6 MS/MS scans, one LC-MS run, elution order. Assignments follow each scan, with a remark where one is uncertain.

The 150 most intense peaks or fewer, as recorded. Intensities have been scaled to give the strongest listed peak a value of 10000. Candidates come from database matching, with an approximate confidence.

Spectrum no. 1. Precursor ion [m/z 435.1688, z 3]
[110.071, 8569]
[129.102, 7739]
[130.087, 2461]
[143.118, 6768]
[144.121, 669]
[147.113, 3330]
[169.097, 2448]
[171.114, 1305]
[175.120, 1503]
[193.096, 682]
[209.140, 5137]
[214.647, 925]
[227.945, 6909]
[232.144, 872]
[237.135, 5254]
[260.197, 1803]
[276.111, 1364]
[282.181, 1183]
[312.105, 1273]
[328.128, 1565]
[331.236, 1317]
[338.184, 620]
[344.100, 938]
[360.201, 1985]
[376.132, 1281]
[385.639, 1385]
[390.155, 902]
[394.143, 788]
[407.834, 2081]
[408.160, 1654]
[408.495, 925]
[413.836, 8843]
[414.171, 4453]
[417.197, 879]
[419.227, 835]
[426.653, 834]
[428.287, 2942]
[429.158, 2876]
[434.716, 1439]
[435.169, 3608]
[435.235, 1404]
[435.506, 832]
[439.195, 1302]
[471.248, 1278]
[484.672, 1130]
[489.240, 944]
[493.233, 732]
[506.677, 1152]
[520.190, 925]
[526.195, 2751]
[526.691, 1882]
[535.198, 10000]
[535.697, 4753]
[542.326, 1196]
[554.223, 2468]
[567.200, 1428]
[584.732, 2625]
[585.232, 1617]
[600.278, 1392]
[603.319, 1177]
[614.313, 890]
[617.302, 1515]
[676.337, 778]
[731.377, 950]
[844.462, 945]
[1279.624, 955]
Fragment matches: 143.118: a2 | 144.121: a2 isotope | 171.114: b2 | 175.120: y1 | 232.144: y2 | 360.201: y3 | 385.639: y6++ | 413.836: precursor-CH4SO+++ | 414.171: precursor-CH4SO+++ isotope | 429.158: y7++ | 435.169: precursor+++ | 435.506: precursor+++ isotope | 484.672: y8-H2O++ | 489.240: y4 | 535.198: y9-CH4SO++ | 535.697: y9-CH4SO++ isotope | 567.200: y9++ | 600.278: y5-NH3 | 617.302: y5
Proposed sequence: AVM[Oxidation]ESDQEQGR, carrying a calcium ion in place of two protons (+37.947 Da) at an undetermined site [90%]

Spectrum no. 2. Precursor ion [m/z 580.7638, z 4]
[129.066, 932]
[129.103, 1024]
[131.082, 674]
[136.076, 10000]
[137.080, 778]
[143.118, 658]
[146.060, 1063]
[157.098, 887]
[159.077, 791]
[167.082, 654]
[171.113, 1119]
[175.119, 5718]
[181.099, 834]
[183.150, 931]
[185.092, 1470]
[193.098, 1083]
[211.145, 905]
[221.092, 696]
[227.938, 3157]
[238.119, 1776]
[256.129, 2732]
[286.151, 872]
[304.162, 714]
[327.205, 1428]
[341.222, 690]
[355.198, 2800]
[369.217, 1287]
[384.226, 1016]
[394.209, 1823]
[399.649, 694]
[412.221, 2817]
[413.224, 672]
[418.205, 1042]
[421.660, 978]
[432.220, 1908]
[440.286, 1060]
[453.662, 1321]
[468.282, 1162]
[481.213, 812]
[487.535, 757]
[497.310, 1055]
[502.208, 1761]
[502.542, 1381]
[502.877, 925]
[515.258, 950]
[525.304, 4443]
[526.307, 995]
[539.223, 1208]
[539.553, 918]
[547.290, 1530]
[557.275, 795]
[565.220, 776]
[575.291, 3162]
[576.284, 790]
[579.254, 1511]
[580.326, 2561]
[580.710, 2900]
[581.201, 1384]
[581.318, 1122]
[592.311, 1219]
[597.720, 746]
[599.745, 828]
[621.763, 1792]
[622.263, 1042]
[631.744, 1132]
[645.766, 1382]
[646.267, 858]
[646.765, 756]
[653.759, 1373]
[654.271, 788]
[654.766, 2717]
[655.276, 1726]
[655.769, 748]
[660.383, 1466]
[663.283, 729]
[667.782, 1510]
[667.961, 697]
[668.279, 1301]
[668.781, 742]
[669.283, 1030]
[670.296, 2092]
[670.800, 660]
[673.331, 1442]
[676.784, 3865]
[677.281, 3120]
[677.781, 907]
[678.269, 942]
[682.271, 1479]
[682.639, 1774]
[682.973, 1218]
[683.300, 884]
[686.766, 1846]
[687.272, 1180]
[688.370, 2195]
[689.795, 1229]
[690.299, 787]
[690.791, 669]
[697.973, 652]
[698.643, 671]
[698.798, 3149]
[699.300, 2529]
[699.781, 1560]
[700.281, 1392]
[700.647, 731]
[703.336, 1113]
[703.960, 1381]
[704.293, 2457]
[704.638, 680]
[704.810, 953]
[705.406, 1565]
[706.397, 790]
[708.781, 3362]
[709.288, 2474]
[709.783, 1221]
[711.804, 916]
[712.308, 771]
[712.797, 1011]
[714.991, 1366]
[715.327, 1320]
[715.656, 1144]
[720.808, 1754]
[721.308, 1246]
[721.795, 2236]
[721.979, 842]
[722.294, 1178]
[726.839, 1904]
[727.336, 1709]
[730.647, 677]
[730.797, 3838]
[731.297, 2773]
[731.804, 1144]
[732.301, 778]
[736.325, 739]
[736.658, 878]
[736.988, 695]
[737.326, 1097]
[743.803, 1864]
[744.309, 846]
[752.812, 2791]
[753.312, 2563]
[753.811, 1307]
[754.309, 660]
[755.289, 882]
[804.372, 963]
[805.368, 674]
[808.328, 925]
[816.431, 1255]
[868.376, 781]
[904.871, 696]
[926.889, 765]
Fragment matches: 136.076: imm. Y | 137.080: imm. Y isotope | 175.119: y1 | 183.150: a2 | 211.145: b2 | 238.119: PSA-H2O internal | 256.129: PSA internal | 286.151: y2-H2O | 304.162: y2 | 341.222: a4 | 355.198: PSAV internal | 369.217: b4 | 412.221: PSAVG internal | 413.224: PSAVG internal isotope | 432.220: y3 | 440.286: a5 | 468.282: b5 | 497.310: a6 | 515.258: y4-CH4SO | 525.304: b6 | 526.307: b6 isotope | 621.763: y11-CH4SO++ | 622.263: y11-CH4SO++ isotope | 653.759: y11++ | 663.283: y5-NH3 | 673.331: y6-CH4SO | 688.370: b7 | 704.293: y12++ | 720.808: y13-CH4SO++ | 721.308: y13-CH4SO++ isotope | 737.326: y6 | 743.803: y13-H2O++ | 744.309: y13-H2O++ isotope | 752.812: y13++ | 753.312: y13++ isotope | 753.811: y13++ 2nd isotope | 754.309: y13++ 3rd isotope | 804.372: y7-CH4SO | 808.328: y14-NH3++ | 816.431: b8 | 868.376: y7 | 926.889: y16++
Proposed sequence: IPSAVGYQPTLATDMGTM[Oxidation]QER and a calcium ion in place of two protons (+37.947 Da), position not fixed by the fragments [85%]

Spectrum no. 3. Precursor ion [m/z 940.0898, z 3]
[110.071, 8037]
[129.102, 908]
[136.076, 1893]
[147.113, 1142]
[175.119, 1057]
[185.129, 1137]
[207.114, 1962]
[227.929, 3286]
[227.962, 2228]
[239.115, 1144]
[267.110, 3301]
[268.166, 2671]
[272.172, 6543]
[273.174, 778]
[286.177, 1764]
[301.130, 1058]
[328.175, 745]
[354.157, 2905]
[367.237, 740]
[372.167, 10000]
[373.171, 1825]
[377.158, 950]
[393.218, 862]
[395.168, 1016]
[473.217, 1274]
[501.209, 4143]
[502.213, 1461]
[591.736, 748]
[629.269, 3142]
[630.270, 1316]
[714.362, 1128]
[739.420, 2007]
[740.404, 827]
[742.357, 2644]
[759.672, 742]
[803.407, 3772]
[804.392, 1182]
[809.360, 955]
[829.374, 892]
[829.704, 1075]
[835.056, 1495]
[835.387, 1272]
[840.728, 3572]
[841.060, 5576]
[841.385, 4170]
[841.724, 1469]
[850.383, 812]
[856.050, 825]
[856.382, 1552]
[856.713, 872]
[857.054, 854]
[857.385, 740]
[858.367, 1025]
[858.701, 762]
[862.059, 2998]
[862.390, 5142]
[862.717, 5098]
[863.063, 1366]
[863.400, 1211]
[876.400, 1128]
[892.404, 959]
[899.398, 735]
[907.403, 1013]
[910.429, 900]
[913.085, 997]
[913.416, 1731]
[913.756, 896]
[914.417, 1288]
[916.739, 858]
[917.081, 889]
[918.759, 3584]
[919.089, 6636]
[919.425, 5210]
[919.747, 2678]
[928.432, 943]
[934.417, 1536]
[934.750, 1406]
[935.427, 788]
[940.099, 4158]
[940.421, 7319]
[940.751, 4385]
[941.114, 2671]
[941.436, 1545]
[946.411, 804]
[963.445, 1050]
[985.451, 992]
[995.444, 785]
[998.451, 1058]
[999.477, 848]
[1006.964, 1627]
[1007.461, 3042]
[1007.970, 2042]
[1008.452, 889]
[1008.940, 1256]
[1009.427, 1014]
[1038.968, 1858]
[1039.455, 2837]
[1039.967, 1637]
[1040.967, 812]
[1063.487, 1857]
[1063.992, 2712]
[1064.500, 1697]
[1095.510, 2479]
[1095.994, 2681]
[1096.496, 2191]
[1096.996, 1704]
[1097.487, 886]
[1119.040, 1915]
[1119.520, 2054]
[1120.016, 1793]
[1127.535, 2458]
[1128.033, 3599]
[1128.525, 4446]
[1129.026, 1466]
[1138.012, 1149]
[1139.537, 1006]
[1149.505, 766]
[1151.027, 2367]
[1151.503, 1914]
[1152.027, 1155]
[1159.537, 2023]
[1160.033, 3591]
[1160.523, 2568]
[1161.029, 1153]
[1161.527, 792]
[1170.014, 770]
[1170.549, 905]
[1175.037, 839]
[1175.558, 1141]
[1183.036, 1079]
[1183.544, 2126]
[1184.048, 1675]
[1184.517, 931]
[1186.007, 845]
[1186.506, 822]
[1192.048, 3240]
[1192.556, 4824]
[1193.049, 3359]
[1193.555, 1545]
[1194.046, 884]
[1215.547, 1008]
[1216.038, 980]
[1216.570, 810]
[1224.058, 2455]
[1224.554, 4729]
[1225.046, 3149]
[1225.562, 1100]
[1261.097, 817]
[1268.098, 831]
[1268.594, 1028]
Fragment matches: 110.071: imm. H | 129.102: y1-H2O | 136.076: imm. Y | 147.113: y1 | 207.114: a2 | 354.157: b3-H2O | 372.167: b3 | 373.171: b3 isotope | 377.158: HEQ-H2O internal | 393.218: y3 | 395.168: HEQ internal | 473.217: a4 | 501.209: b4 | 502.213: b4 isotope | 629.269: b5 | 630.270: b5 isotope | 714.362: a6 | 742.357: b6 | 803.407: y7 | 862.059: y22+++ | 862.390: y22+++ isotope | 862.717: y22+++ 2nd isotope | 918.759: precursor-CH4SO+++ | 919.089: precursor-CH4SO+++ isotope | 919.425: precursor-CH4SO+++ 2nd isotope | 934.417: precursor-NH3+++ | 934.750: precursor-NH3+++ isotope | 940.099: precursor+++ | 1006.964: y18-CH4SO++ | 1007.461: y18-CH4SO++ isotope | 1007.970: y18-CH4SO++ 2nd isotope | 1008.452: b17++ | 1038.968: y18++ | 1095.510: y19++ | 1127.535: y20-CH4SO++ | 1128.033: y20-CH4SO++ isotope | 1128.525: y20-CH4SO++ 2nd isotope | 1129.026: y20-CH4SO++ 3rd isotope | 1149.505: b20++ | 1151.027: y20-NH3++ | 1159.537: y20++ | 1160.033: y20++ isotope | 1175.558: y10-CH4SO | 1192.048: y21-CH4SO++ | 1192.556: y21-CH4SO++ isotope | 1193.049: y21-CH4SO++ 2nd isotope | 1193.555: y21-CH4SO++ 3rd isotope | 1224.058: y21++ | 1224.554: y21++ isotope | 1225.046: y21++ 2nd isotope
Proposed sequence: AYHEQLTVAEITNAC[Carbamidomethyl]FEPANQM[Oxidation]VK with a calcium ion in place of two protons (+37.947 Da) (unlocalised) [40%]

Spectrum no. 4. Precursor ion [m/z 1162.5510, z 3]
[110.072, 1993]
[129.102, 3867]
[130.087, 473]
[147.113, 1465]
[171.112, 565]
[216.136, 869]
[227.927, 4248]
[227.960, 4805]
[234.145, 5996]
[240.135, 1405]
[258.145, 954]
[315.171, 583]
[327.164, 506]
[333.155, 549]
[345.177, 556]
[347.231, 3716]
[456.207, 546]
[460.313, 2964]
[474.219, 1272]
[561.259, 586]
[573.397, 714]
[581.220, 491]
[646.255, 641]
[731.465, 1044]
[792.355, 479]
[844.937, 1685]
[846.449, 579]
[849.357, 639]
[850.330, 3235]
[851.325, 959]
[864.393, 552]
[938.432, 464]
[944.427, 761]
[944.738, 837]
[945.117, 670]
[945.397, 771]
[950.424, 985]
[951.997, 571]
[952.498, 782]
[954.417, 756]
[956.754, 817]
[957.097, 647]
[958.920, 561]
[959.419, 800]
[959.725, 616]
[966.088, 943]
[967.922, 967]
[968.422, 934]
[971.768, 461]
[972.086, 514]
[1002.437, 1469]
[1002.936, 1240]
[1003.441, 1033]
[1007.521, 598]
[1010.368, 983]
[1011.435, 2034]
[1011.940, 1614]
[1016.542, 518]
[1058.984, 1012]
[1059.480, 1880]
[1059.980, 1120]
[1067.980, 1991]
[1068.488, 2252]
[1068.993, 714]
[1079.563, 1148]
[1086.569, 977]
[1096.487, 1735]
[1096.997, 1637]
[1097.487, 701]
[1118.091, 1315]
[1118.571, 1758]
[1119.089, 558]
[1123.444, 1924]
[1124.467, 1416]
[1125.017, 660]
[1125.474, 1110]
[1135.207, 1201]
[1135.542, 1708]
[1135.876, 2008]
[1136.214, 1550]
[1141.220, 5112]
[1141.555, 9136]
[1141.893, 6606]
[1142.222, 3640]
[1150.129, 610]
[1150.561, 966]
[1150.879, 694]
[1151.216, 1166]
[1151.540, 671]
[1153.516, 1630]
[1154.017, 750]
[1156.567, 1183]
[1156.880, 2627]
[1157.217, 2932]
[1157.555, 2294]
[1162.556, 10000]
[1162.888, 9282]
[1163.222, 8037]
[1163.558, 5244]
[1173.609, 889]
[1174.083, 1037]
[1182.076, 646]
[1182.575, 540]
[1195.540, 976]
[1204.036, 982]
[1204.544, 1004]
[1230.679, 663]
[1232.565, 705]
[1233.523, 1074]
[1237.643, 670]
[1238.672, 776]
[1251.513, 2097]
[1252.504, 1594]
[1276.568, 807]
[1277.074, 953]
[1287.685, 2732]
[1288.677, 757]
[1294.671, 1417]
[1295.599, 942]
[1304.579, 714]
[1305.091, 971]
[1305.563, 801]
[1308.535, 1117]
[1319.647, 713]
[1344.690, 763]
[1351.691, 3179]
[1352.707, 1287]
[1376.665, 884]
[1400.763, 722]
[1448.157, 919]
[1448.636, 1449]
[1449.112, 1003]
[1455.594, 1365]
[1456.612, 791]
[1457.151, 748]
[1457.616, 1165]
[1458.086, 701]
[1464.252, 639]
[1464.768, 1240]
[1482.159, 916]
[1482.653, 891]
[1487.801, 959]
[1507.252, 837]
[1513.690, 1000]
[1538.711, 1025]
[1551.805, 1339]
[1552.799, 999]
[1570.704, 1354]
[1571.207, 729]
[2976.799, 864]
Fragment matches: no ion series assigned
Proposed sequence: none found

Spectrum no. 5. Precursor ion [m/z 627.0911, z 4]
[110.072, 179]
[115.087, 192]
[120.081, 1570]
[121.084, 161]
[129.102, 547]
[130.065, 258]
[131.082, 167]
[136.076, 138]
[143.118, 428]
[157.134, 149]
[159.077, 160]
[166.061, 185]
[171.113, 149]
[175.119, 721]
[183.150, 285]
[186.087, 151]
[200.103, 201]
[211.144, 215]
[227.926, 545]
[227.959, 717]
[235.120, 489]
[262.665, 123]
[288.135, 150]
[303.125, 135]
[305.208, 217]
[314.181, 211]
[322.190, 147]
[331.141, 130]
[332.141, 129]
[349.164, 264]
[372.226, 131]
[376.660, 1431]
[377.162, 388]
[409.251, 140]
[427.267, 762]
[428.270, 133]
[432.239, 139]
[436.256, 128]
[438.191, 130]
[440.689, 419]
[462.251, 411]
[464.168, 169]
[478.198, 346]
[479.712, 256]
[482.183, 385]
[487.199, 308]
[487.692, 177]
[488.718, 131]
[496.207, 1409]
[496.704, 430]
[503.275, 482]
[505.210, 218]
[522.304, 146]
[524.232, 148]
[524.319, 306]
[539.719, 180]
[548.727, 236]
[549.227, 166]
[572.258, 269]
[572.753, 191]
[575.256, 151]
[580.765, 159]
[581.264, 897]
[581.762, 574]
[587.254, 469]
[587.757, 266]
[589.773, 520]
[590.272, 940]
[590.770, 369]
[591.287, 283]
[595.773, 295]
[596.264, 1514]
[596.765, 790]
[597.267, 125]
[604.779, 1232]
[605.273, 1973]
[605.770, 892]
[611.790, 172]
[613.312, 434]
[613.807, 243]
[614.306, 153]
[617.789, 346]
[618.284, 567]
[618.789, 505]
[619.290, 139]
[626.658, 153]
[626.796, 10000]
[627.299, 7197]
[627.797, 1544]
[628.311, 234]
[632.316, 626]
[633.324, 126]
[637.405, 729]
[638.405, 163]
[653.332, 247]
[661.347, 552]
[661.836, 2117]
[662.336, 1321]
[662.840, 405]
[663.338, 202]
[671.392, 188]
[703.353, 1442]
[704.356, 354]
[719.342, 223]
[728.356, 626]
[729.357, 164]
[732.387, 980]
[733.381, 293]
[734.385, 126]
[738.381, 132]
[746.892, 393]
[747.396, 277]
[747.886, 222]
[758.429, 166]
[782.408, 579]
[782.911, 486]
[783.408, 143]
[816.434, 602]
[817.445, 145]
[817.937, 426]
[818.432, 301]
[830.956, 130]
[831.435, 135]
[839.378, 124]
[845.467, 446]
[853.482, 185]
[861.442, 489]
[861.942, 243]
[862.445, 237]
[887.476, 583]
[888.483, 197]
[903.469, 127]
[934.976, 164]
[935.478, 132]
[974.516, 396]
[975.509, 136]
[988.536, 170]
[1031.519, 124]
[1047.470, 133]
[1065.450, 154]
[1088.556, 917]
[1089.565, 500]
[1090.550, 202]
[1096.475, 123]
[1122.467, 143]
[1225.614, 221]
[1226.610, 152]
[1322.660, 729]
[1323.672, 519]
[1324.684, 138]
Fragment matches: 110.072: imm. H | 120.081: imm. F | 121.084: imm. F isotope | 175.119: y1 | 186.087: b2 | 200.103: AAG internal | 262.665: b5++ | 314.181: b3 | 349.164: y2 | 409.251: b4-H2O | 427.267: b4 | 428.270: b4 isotope | 436.256: b8++ | 462.251: y3 | 524.319: b5 | 591.287: PHNEI internal | 613.312: y10++ | 637.405: b6 | 638.405: b6 isotope | 661.347: y5 | 661.836: y11++ | 662.336: y11++ isotope | 662.840: y11++ 2nd isotope | 663.338: y11++ 3rd isotope | 732.387: y6 | 738.381: y13-NH3++ | 746.892: y13++ | 747.396: y13++ isotope | 782.408: y14++ | 782.911: y14++ isotope | 783.408: y14++ 2nd isotope | 830.956: b16++ | 845.467: y7 | 861.442: y16++ | 861.942: y16++ isotope | 862.445: y16++ 2nd isotope | 934.976: y17++ | 935.478: y17++ isotope | 974.516: y8 | 1088.556: y9 | 1089.565: y9 isotope | 1225.614: y10 | 1226.610: y10 isotope | 1322.660: y11 | 1323.672: y11 isotope | 1324.684: y11 2nd isotope
Proposed sequence: GQKIPIFSAAGLPHNEIAAQIC[Propionamide]R [90%]
Explained intensity: 27%; Cleavages seen: 19 of 22; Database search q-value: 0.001

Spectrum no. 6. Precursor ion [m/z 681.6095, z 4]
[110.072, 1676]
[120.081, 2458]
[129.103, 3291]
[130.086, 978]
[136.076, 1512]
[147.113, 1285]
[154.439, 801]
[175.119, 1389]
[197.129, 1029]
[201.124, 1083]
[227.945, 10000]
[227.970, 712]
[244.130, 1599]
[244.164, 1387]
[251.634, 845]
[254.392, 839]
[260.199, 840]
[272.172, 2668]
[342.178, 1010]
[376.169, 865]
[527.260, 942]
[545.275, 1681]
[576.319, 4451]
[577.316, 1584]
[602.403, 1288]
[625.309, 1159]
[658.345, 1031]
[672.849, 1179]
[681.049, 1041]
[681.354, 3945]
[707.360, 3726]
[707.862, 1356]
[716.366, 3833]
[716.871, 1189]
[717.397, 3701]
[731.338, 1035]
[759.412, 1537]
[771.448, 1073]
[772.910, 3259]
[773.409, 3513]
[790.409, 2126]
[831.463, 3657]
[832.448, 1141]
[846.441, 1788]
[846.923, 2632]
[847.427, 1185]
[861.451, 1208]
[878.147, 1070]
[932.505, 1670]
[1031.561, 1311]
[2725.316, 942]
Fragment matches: 129.103: y1-H2O | 130.086: y1-NH3 | 147.113: y1 | 260.199: y2 | 527.260: b5-H2O | 545.275: b5 | 672.849: b13++ | 707.360: b14-H2O++ | 707.862: b14-H2O++ isotope | 716.366: b14++ | 716.871: b14++ isotope | 771.448: b7 | 772.910: b15++ | 773.409: b15++ isotope | 831.463: y8 | 846.441: b16++ | 932.505: y9 | 1031.561: y10
Proposed sequence: GMDKILLSSGRDASLM[Oxidation]VTNDGATILK with an M+1 precursor [90%]
Explained intensity: 38%; Cleavages seen: 10 of 25; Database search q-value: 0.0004

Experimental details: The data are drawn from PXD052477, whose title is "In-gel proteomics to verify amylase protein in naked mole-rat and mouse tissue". Organisms in this study: Mus musculus and Heterocephalus glaber. The sample: extract: in-gel tryptic digest. The protease here was trypsin. Instrument: Orbitrap Exploris 480; fragmentation: HCD.